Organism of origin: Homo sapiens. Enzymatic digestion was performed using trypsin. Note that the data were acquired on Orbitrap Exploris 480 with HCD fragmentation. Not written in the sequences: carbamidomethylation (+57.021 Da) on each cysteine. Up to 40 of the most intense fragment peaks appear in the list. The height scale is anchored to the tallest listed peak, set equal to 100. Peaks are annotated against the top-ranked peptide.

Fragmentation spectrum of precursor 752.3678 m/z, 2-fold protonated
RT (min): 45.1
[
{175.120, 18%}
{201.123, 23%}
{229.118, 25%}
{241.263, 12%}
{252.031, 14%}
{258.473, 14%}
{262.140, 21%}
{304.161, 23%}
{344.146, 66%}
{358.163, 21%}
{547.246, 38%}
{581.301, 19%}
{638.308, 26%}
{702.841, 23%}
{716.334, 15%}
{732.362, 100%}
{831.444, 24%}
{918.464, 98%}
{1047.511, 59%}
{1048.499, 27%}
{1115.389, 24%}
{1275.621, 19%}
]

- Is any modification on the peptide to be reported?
  No, none to report.

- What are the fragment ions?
  732.362 is y7, 918.464 is y9, 344.146 is b3, 1047.511 is y10, 547.246 is y5, 638.308 is y12^2, 229.118 is b2, 831.444 is y8, 702.841 is y13^2, 304.161 is y2, 201.123 is a2, 358.163 is int. EDL, 1275.621 is y12, 175.120 is y1

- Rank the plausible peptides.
    VEDLESVGKGGEER: 0.99

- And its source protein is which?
  Isoform 2 of Dermcidin (DCD, P81605-2), residues 88 to 101.

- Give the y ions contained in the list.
  y1, y2, y5, y7, y8, y9, y10, y12 and y13.

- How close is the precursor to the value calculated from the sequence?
  That is an error of -0.1 ppm, since the calculated m/z is 752.3679.

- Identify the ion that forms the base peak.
  The peak at m/z 732.362 is assigned to y7, which represents the last 7 residues (GKGGEER), charge 1+.